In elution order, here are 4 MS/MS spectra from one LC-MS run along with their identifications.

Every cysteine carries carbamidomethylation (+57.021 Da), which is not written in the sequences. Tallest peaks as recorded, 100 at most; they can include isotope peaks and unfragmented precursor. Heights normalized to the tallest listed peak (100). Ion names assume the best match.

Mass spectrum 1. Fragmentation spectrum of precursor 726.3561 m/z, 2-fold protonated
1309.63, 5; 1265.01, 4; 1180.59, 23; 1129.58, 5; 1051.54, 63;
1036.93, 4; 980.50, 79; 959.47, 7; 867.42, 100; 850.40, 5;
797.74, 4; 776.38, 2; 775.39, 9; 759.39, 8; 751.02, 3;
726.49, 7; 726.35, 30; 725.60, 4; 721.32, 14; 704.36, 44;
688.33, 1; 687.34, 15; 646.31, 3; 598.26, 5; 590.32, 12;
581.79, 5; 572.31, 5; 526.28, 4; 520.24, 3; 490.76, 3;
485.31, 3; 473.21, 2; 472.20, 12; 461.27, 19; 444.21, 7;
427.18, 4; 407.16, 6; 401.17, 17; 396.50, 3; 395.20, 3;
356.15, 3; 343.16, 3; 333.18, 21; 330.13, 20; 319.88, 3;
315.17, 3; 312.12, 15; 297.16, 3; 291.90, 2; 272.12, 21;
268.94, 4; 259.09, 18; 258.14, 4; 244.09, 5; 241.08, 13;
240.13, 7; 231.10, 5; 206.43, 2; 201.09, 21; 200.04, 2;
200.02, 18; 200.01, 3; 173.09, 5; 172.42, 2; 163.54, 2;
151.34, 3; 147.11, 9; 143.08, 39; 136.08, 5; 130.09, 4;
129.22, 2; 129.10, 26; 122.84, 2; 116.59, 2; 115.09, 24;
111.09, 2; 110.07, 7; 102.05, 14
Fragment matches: [(147.11, "y1 +K"), (333.18, "y3 +GE"), (461.27, "y4 +K"), (590.32, "y5 +E"), (704.36, "y6 +N"), (867.42, "y7 +Y"), (980.50, "y8 +L"), (490.76, "y8++"), (1051.54, "y9 +A"), (526.28, "y9++"), (1180.59, "y10 +E"), (1309.63, "y11 +E"), (143.08, "b2 +AA"), (272.12, "b3 +E"), (401.17, "b4 +E"), (472.20, "b5 +A"), (129.10, "y1-H2O"), (130.09, "y1-NH3"), (258.14, "y2-H2O"), (315.17, "y3-H2O"), (572.31, "y5-H2O"), (687.34, "y6-NH3"), (850.40, "y7-NH3"), (581.79, "y10-H2O++"), (646.31, "y11-H2O++"), (115.09, "a2"), (444.21, "a5"), (726.35, "p++"), (173.09, "internal-AE-CO"), (201.09, "internal-AE"), (231.10, "internal-EE-CO"), (241.08, "internal-EE-H2O"), (244.09, "internal-NE"), (259.09, "internal-EE"), (312.12, "internal-AEE-H2O"), (330.13, "internal-AEE"), (407.16, "internal-YNE"), (520.24, "internal-LYNE"), (102.05, "imm. E"), (136.08, "imm. Y"), (473.21, "b5 M+1"), (688.33, "y6-NH3 M+1")]
Assignment: AAEEALYNEKGEK
Estimated probability: 0.99
Other contenders: none
Mods: none | Chemical formula: C62H98N16O24 | Theoretical neutral mass: 1450.6940 Da

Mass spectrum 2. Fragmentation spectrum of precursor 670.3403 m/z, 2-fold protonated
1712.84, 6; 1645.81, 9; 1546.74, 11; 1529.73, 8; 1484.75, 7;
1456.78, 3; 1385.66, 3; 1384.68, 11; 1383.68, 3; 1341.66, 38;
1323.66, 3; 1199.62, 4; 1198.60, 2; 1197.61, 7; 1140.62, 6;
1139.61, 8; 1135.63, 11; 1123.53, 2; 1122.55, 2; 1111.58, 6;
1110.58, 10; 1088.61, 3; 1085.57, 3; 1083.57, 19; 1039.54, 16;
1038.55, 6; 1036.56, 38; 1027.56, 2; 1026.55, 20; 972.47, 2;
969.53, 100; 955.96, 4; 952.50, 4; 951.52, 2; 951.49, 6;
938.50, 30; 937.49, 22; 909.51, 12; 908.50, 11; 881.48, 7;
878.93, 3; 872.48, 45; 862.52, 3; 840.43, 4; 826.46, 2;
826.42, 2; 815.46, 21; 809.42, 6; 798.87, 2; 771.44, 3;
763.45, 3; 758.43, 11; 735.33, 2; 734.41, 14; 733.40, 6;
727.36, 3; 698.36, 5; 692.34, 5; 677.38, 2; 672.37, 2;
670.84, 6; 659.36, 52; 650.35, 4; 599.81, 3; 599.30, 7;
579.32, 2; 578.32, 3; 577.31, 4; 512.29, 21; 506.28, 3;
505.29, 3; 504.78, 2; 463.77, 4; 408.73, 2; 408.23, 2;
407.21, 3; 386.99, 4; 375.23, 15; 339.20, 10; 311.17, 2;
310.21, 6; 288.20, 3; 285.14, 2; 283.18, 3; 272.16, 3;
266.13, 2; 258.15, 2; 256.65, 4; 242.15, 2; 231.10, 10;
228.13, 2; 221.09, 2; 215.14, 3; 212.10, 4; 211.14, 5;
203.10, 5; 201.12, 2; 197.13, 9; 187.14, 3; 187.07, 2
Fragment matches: [(407.21, "y3 +TMR"), (506.28, "y4 +V"), (577.31, "y5 +A"), (733.40, "y7 +GV"), (937.49, "y9 +GF"), (231.10, "b2 +TE"), (203.10, "a2"), (578.32, "y5 M+1"), (579.32, "y5 M+2")]
Assignment: TEATGFGVAVTMR
Estimated probability: 0.90
Other contenders: none
Mods: none | Chemical formula: C57H94N16O19S | Theoretical neutral mass: 1338.6602 Da | Protein: Glutamate dehydrogenase (gluD, A0A0B7GUB4) | Location: 188-200
Looks chimeric with: VPLQYGIHQVYGENGGPGGVFHSLR (4+), giving b2 197.13, y2 288.20, b3 310.21, y3 375.23, y4 512.29, y5 659.36, y6 758.43, b7 771.44, y7 815.46, y8 872.48, b8 908.50, y9 969.53, y10 1026.55, b9 1036.56, y11 1083.57, b10 1135.63, y12 1197.61, y14 1383.68, b13 1484.75, y15 1546.74, y16 1645.81, b16 1712.84

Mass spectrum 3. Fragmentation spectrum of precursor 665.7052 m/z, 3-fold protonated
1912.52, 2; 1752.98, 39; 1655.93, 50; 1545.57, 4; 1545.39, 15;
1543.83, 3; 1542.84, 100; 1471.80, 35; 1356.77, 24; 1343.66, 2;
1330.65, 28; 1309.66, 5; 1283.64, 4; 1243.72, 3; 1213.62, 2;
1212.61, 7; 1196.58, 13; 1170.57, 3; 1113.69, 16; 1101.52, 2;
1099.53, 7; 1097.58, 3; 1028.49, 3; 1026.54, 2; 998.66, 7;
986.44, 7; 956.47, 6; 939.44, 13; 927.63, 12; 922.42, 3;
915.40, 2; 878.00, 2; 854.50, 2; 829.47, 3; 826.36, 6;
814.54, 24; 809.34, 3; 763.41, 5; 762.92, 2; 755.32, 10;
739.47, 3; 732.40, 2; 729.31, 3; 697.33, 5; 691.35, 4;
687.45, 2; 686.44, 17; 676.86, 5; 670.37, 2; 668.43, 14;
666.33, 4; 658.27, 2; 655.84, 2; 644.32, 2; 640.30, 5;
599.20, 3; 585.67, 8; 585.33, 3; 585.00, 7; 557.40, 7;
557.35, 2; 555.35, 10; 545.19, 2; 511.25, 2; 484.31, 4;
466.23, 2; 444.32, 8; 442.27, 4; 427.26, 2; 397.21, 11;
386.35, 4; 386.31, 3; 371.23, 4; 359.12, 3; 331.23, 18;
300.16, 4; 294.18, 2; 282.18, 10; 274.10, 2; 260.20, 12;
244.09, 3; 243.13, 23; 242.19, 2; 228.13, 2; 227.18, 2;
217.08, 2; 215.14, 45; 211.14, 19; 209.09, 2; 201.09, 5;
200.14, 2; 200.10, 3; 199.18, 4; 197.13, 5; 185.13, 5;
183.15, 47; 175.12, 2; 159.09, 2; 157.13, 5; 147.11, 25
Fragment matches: [(147.11, "y1 +K"), (260.20, "y2 +I"), (331.23, "y3 +A"), (444.32, "y4 +I"), (557.40, "y5 +L"), (686.44, "y6 +E"), (814.54, "y7 +K"), (927.63, "y8 +L"), (998.66, "y9 +A"), (1113.69, "y10 +D"), (557.35, "y10++"), (1356.77, "y12 +NE"), (1471.80, "y13 +D"), (1542.84, "y14 +A"), (1655.93, "y15 +L"), (1752.98, "y16 +P"), (585.00, "y16+++"), (243.13, "b2 +LE"), (1309.66, "b12"), (242.19, "y2-H2O"), (668.43, "y6-H2O"), (670.37, "y12-NH3++"), (762.92, "y14-H2O++"), (763.41, "y14-NH3++"), (215.14, "a2"), (157.13, "internal-LA-CO"), (183.15, "internal-PL-CO"), (185.13, "internal-LA"), (199.18, "internal-LI-CO"), (211.14, "internal-PL"), (227.18, "internal-LI"), (244.09, "internal-NE"), (282.18, "internal-PLA"), (300.16, "internal-LAD"), (359.12, "internal-DNE"), (371.23, "internal-LKE"), (397.21, "internal-PLAD"), (427.26, "internal-ELIA"), (442.27, "internal-ALKE"), (484.31, "internal-LKEL"), (511.25, "internal-PLADN"), (640.30, "internal-PLADNE"), (585.33, "y16+++ M+1"), (687.45, "y6 M+1"), (1543.83, "y14 M+1")]
Assignment: LEPLADNEDALKELIAIK
Estimated probability: 0.99
Other contenders: none
Mods: none | Chemical formula: C89H151N21O30 | Theoretical neutral mass: 1994.0936 Da | Protein: Alpha-1,4 glucan phosphorylase (glgP, A0A0B7H314) | Location: 498-515

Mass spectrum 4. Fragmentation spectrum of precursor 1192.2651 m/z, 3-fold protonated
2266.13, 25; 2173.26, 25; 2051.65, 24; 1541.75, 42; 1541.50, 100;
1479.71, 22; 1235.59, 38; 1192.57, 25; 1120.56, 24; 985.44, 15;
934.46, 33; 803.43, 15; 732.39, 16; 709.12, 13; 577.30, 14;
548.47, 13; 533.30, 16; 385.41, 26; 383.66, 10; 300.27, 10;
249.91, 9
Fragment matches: [(533.30, "y5"), (732.39, "y7 +AQ"), (803.43, "y8 +A"), (934.46, "y9 +M"), (1120.56, "y11 +SV"), (1235.59, "y12 +D"), (1479.71, "y14 +MI"), (577.30, "b5")]
Assignment: AKVDYPLIVAGTNDTNLFYMIDSVMAAQGDTLK
Estimated probability: 0.90
Other contenders: none
Mods: none | Chemical formula: C159H252N38O51S2 | Theoretical neutral mass: 3573.7735 Da

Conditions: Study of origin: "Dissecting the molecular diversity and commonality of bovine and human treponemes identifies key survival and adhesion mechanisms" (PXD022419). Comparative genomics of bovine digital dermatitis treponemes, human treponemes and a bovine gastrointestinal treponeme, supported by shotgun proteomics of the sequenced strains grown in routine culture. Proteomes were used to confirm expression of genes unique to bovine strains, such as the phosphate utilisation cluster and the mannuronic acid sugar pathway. Conditions of this sample: organism: Treponema phagedenis; material: cell pellet. Digestion: trypsin. Acquired on Q Exactive.